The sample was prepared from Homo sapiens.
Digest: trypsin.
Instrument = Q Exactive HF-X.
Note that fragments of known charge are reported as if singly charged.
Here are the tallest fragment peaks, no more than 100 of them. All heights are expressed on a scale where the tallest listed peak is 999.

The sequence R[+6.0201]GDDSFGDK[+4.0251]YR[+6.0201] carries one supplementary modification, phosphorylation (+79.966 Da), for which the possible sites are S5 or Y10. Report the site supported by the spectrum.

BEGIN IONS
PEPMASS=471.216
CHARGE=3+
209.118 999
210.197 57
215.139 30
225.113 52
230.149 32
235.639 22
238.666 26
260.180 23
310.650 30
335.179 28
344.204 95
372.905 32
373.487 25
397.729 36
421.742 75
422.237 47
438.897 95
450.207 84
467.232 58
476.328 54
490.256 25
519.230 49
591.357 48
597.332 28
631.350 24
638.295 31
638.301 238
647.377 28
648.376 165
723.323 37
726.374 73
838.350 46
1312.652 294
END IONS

The ions y2 at 344.204, y3 at 476.328 and y5 at 648.376 fit S5 and not Y10. R[+6.0201]GDDS[+79.9663]FGDK[+4.0251]YR[+6.0201], with S5 as the site.

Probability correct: 99%
Annotated peaks:
y2 344.204
y3 476.328
y3++ 238.666
y4 591.357
y5 648.376
b3 335.179
b4 450.207
y3-NH3++ 230.149
y5-NH3 631.350
y8-H3PO4++ 490.256
b5-H3PO4 519.230
b7-H3PO4 723.323
b8-H3PO4 838.350